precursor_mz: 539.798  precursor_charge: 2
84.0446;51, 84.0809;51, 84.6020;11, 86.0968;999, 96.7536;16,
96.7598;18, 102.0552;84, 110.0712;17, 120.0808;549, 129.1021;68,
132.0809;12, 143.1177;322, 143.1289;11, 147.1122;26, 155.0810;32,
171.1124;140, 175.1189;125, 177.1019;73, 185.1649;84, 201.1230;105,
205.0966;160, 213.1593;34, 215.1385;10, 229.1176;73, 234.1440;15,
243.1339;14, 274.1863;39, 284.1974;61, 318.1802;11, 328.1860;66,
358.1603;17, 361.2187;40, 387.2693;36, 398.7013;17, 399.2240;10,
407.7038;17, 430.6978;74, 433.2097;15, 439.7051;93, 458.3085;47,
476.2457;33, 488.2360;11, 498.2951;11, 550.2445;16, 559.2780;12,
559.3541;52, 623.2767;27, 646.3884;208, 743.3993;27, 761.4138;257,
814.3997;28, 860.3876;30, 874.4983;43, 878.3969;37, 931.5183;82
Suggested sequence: FGIDSTAIVR
Estimated probability: 0.99
Calculated monoisotopic mass: 1077.5819 Da | Explained intensity: 67% | Source protein: Transketolase (TRIADDRAFT_37809, B3S0U4) | Location: 608-617 | Measured neutral mass: 1077.581 Da | Order taken from the database: none
Fragment ions: 175.1189 -> y1, 274.1863 -> y2, 387.2693 -> y3, 458.3085 -> y4, 559.3541 -> y5, 646.3884 -> y6, 761.4138 -> y7, 874.4983 -> y8, 931.5183 -> y9, 205.0966 -> b2, 318.1802 -> b3, 433.2097 -> b4, 743.3993 -> y7-H2O, 177.1019 -> a2, 185.1649 -> internal IV-CO, 201.1230 -> internal ID-CO, 213.1593 -> internal IV, 229.1176 -> internal ID, 86.0968 -> L/I immonium, 120.0808 -> F immonium
Apparently also in the isolation window: AVLVDLEPGTM(+15.99)DSVR/3 at m/z 539.94, with 171.1124 -> b2, 284.1974 -> b3, 361.2187 -> y3, 476.2457 -> y4, 623.2767 -> y5, 878.3969 -> y8

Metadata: The sample was sourced from Trichoplax sp. H2. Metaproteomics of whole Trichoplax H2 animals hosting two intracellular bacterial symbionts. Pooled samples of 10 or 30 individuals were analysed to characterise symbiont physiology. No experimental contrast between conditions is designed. Proteolytic enzyme: trypsin. Instrument: Q Exactive; fragmentation: HCD.